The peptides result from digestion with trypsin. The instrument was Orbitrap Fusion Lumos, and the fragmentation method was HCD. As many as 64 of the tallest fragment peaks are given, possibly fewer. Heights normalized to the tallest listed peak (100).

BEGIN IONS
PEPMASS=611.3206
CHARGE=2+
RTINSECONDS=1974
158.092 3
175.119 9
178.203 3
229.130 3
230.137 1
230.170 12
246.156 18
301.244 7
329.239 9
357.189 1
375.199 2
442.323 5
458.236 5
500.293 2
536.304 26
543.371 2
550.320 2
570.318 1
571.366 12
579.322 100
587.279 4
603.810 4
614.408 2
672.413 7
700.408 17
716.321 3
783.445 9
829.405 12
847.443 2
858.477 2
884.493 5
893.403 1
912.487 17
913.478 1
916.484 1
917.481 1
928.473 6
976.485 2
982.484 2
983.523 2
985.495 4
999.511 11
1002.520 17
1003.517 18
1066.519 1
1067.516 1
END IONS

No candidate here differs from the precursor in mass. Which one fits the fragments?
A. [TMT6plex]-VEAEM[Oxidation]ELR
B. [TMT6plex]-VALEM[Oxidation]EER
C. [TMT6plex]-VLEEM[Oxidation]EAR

The answer is C. A count of matched b and y ions gives 3 for A, 3 for B and 10 for C.

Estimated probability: 99%
What each peak is: 158.092 y1-NH3; 175.119 y1; 229.130 y2-NH3; 230.170 tag ion; 246.156 y2; 301.244 a1; 329.239 b1; 357.189 y3-H2O; 375.199 y3; 442.323 b2; 458.236 y4-CH4SO; 543.371 a3; 571.366 b3; 579.322 precursor-CH4SO++; 587.279 y5-CH4SO; 672.413 a4; 700.408 b4; 716.321 y6-CH4SO; 783.445 b5-CH4SO; 829.405 y7-CH4SO; 847.443 b5; 893.403 y7; 912.487 b6-CH4SO; 976.485 b6; 983.523 b7-CH4SO